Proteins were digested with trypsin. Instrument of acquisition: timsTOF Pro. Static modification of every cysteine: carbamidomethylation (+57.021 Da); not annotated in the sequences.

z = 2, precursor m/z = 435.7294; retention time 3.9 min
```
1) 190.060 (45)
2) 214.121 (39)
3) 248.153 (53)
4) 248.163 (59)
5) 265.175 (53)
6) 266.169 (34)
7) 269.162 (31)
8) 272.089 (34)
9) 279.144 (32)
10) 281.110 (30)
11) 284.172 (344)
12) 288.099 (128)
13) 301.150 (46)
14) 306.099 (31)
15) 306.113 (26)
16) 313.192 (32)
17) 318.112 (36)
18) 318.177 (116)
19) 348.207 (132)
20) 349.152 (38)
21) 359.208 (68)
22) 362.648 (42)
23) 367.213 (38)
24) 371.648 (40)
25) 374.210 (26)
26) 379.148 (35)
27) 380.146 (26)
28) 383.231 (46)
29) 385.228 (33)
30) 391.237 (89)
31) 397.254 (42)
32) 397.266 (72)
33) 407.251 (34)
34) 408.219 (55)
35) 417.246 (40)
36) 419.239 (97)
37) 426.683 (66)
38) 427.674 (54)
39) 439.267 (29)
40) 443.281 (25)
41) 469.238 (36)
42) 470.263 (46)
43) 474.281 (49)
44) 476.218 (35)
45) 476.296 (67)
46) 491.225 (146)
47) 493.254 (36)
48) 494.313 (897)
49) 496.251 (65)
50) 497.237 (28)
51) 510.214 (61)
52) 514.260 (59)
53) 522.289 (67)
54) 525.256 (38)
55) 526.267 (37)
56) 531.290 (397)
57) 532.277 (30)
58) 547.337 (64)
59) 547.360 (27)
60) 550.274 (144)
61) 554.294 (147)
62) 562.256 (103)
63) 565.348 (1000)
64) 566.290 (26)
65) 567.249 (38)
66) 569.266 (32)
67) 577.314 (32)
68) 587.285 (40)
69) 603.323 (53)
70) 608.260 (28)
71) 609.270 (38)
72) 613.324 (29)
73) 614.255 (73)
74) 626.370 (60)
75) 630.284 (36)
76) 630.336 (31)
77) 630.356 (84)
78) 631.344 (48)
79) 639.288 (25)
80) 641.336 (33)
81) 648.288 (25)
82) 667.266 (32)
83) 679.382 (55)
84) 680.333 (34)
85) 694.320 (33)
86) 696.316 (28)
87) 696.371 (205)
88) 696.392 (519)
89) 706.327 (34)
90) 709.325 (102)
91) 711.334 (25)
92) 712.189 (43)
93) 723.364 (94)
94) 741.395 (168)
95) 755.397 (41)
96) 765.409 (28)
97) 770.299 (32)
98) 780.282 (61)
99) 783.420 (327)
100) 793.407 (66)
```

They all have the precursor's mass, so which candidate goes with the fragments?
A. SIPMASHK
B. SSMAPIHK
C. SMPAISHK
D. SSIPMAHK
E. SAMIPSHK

B, i.e. SSMAPIHK. The number of matched b and y ions is 3 for A, 8 for B, 3 for C, 4 for D and 3 for E.

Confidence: 99%
Labelled peaks: y2 284.172, b3-H2O 288.099, b3 306.113, int. PIH 348.207, y3 397.254, int. APIH 419.239, y4-H2O 476.296, y4 494.313, y5 565.348, b6 587.285, y6 696.392, b7-H2O 706.327, y7-H2O 765.409, y7 783.420